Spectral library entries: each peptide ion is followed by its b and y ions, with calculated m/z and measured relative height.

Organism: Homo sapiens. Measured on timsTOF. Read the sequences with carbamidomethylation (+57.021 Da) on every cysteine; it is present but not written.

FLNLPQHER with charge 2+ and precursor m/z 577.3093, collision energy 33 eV
261.16:0.20 b2,304.16:0.22 y2,375.20:0.29 b3,441.22:0.28 y3,488.29:0.16 b4,569.28:0.29 y4,
666.33:1.00 y5,779.42:0.20 y6,893.46:0.28 y7,1006.54:0.25 y8

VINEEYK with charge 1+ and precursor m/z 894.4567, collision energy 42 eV
310.18:0.81 y2,327.20:0.19 b3,439.22:0.19 y3,456.25:0.87 b4,568.26:0.55 y4,585.29:0.65 b5,
682.30:0.42 y5,748.35:0.52 b6,795.39:1.00 y6

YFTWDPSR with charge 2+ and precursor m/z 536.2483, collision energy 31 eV
359.20:1.00 y3,412.19:0.62 b3,474.23:0.29 y4,660.31:0.32 y5,761.36:0.55 y6,908.43:0.50 y7

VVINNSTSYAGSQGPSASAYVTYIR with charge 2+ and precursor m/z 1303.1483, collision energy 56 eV
426.27:1.00 b4,552.31:0.55 y4,651.38:0.56 y5,814.45:0.48 y6,885.48:0.71 y7,972.51:0.10 y8,
978.49:0.69 b9,1043.55:0.49 y9,1049.53:0.16 b10,1106.55:0.29 b11,1227.64:0.74 y11,1284.66:0.38 y12,
1321.64:0.77 b13,1499.75:0.39 y14,1627.81:0.10 y16

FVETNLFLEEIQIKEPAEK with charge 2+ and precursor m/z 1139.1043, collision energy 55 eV
376.19:1.00 b3,444.25:0.41 y4,477.23:0.28 b4,701.38:0.29 y6,704.36:0.42 b6,814.47:0.30 y7,
851.43:0.31 b7,942.53:0.33 y8,964.51:0.39 b8,1055.61:0.51 y9,1313.69:0.27 y11

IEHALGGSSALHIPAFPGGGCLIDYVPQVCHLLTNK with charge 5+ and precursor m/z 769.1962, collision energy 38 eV
243.13:0.38 b2,261.16:0.49 y2,443.23:0.55 y7++,451.23:1.00 b4,475.29:0.47 y4,587.30:0.64 b12++,
605.32:0.72 y10++,643.85:0.75 b13++,654.86:0.49 y11++,725.43:0.32 y6,801.43:0.40 b16++,850.45:0.14 y14++,
935.48:0.20 b20++,1036.54:0.07 b11,1072.04:0.15 b22++,1072.54:0.41 y19++,1173.60:0.29 b12,1209.64:0.49 y10,
1286.69:0.63 b13